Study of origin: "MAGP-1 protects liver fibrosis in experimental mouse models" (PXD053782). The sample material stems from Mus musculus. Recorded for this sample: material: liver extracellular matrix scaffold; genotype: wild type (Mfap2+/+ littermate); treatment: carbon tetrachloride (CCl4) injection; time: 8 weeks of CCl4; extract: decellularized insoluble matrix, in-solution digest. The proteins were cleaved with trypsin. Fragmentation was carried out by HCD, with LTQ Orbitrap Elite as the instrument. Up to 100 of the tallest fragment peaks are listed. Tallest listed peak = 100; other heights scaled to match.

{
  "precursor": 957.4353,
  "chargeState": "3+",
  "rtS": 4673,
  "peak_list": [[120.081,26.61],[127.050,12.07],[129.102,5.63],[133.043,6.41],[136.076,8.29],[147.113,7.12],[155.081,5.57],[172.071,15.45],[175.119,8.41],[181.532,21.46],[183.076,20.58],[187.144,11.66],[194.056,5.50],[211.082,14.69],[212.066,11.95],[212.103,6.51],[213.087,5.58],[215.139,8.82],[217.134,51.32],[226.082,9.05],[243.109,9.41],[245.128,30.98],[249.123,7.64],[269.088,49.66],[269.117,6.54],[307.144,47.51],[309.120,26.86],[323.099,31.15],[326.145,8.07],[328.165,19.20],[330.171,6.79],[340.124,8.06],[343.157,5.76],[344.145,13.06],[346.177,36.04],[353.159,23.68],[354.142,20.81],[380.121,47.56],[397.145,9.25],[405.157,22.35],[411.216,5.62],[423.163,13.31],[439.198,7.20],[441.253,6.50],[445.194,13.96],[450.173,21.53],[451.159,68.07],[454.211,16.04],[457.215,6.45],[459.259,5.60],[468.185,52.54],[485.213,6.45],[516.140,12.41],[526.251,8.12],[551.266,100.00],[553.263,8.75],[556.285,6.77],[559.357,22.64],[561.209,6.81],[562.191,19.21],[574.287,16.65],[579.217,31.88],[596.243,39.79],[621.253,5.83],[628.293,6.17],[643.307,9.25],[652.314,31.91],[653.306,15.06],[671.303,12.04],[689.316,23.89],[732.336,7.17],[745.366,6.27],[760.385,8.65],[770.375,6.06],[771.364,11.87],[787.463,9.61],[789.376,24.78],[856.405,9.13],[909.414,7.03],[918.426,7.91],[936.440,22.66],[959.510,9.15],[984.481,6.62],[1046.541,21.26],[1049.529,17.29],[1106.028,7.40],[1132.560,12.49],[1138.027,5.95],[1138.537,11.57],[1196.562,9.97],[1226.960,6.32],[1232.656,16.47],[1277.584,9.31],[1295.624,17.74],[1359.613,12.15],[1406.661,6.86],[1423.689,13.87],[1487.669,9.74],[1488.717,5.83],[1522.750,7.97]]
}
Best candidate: (-17.03)-QAGNNQPFTLDDVQYM(+15.99)IFHTPFC(+57.02)K
Chance of being right: 99%
Mods: cyclisation to pyroglutamate on the N-terminus, oxidation on M16 and carbamidomethylation on C23
Mass error: +0.0 ppm
Intensity explained: 55%
Backbone bonds with an ion: 15 of 23
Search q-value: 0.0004
Taxon: Mus musculus
Assigned peaks: 551.27 = y4, 451.16 = b5-NH3, 468.19 = b5, 307.14 = y2, 596.24 = b6, 346.18 = internal PFT, 652.31 = y5, 579.22 = b6-NH3, 120.08 = immonium F, 789.38 = y6, 689.32 = internal PFTLDD, 936.44 = y7, 405.16 = internal PFC(+57.02), 450.17 = b5-H2O, 354.14 = b4, 183.08 = b2, 328.17 = internal PFT-H2O, 1295.62 = y10-CH4SO, 1049.53 = y8, 574.29 = internal PFTLD, 454.21 = y3, 445.19 = internal TLDD, 1423.69 = y11-CH4SO, 344.15 = internal LDD, 1132.56 = y9-CH4SO, 1359.61 = y10, 671.30 = y10-H2O(2+), 771.36 = y6-H2O, 1138.54 = y18(2+) M+1, 1196.56 = y9, 1487.67 = y11, 243.11 = internal AGN, 136.08 = immonium Y, 326.15 = a4, 1522.75 = y12-CH4SO, 918.43 = y7-H2O, 1106.03 = y18-CH4SO(2+), 147.11 = y1, 212.10 = a3, 133.04 = immonium C(cam), 1138.03 = y18(2+), 129.10 = y1-H2O, 459.26 = internal PFTL, 155.08 = a2